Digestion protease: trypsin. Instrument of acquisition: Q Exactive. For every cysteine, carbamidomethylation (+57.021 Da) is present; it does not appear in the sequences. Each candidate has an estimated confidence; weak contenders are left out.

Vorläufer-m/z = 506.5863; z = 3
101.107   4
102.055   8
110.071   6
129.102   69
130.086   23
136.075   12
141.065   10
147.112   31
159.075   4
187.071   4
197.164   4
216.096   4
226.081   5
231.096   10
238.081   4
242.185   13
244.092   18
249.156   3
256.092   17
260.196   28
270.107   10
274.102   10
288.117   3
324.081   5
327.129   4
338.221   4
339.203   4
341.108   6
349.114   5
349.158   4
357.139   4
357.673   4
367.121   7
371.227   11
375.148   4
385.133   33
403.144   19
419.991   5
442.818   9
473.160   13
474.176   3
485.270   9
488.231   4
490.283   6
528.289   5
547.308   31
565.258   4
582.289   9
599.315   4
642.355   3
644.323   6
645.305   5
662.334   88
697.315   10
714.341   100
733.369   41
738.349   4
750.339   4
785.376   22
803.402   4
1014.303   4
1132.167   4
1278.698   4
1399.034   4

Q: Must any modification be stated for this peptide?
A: Negative.

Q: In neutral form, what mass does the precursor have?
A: Computed: 1516.737 Da. Method: (m/z − 1.00728) × 3.

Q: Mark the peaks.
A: a_1 101.11, imm(E) 102.06, y_1-H2O 129.10, y_1-NH3 130.09, internal GT-H2O 141.07, y_1 147.11, internal GT 159.08, internal DA 187.07, internal NE-CO 216.10, internal NE-H2O 226.08, internal TE 231.10, b_2 242.19, internal NE 244.09, internal DGT-H2O 256.09, y_2 260.20, internal GTE-H2O 270.11, internal DGT 274.10, internal GTE 288.12, b_3-H2O 338.22, b_3-NH3 339.20, b_6-NH3^2 349.16, b_6^2 357.67, y_3-H2O 371.23, internal DGTE 403.14, internal NEND 473.16, b_4 485.27, y_4 490.28, y_5 547.31, b_11^2 565.26, b_5-NH3 582.29, b_5 599.32, y_6-H2O 644.32, y_6-NH3 645.31, y_6 662.33, b_6-NH3 697.32, b_6 714.34, y_7 733.37, b_7 785.38

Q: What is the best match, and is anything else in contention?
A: KLNENDAADGTEIK (99%)

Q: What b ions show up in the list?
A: b2, b4, b5, b6, b7 and b11.

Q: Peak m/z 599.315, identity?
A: The ion observed at m/z 599.315 is b_5. It represents the first 5 residues (KLNEN), charge 1+.

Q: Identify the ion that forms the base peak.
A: m/z 714.341 is labelled b_6, which refers to the first 6 residues (KLNEND), charge 1+.